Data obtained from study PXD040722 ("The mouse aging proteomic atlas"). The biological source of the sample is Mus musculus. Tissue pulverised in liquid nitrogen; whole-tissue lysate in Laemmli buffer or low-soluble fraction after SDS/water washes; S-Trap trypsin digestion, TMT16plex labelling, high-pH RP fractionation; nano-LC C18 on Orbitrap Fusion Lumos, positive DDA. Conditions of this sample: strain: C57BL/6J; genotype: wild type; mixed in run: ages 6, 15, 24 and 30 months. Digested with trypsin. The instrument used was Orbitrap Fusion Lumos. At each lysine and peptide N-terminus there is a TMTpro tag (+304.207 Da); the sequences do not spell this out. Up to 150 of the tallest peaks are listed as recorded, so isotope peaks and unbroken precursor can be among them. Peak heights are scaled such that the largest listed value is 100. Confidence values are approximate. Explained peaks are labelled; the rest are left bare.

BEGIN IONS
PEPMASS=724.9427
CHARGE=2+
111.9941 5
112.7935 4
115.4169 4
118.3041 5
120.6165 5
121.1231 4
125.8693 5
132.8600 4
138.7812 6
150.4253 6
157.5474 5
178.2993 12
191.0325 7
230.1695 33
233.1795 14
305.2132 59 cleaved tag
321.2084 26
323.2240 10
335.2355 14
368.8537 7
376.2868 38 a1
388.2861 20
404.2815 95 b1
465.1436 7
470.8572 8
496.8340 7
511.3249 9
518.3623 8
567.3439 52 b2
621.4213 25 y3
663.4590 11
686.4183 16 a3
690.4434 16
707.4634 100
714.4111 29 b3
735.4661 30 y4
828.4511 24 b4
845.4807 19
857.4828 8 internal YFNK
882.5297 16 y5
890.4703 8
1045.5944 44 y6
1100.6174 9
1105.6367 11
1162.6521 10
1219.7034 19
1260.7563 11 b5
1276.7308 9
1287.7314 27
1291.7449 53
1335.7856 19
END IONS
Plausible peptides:
- VYFNKGL | 99%
Elemental formula: C57[13C]14H111N11[15N]4O16 | Calculated mass: 1447.8684 Da | Mass error: +1.7 ppm | Intensity explained: 45% | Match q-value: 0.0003 | Measured neutral mass: 1447.871 Da